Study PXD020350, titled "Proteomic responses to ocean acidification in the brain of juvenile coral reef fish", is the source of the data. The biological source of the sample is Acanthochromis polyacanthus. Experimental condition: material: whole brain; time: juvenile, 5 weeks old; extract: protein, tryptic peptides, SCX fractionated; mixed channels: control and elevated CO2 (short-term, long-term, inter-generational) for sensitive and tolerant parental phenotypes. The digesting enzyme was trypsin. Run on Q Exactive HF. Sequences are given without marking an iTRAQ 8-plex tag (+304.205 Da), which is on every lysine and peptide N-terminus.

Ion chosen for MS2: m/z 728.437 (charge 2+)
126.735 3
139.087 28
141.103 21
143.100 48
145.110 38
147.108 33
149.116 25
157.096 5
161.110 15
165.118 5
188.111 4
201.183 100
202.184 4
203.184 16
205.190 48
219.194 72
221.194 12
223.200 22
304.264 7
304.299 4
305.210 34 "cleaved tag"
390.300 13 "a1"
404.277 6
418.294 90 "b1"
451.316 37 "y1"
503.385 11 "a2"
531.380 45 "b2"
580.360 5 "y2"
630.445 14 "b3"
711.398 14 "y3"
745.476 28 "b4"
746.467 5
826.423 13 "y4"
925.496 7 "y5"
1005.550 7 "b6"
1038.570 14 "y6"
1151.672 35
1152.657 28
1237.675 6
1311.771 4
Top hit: LLVDMEK - near certain
Elemental formula: C51[13C]14H114N14[15N]2O18S
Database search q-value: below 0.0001
Stretches of unproven order: none